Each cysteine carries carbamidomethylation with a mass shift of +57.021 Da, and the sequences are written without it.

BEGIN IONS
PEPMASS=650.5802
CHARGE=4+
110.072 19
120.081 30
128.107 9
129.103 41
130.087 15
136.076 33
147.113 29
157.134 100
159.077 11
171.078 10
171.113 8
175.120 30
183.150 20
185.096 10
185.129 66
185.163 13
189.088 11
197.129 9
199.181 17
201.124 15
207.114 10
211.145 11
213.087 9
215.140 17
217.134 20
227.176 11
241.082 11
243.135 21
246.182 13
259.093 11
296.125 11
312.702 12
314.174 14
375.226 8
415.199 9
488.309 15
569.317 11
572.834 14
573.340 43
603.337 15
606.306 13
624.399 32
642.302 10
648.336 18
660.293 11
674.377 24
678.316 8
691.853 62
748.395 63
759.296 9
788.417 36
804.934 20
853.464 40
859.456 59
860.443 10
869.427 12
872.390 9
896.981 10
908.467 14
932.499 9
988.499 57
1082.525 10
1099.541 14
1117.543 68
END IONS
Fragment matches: y_1 175.120 | y_5 624.399 | y_5++ 312.702 | y_11++ 648.336 | y_12++ 691.853 | y_13++ 748.395 | y_14++ 804.934 | y_15++ 853.464 | y_15+++ 569.317 | y_16++ 896.981 | y_17++ 932.499 | b_3-H2O 296.125 | a_2 189.088 | immonium H 110.072 | immonium F 120.081
Hits: {"ESPFSTSASPLLSGSQHFDVPPRR": 0.90}
Formula: C114H175N33O37 | Calculated mass: 2598.2827 Da | Error: +3.5 ppm | Share of listed intensity explained: 27% | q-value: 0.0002 | Organism: Homo sapiens | Observed mass: 2598.292 Da | Order not shown by the fragments: E1-S7, G14-D19, V20-R23

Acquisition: The sample comes from Homo sapiens. Sample conditions: material: integrin adhesion complexes from keratinocytes; time: 72 h culture; extract: DTBP-crosslinked integrin adhesion complex isolation, in-gel trypsin digestion. The proteins underwent trypsin digestion. Acquisition was done on Q Exactive HF.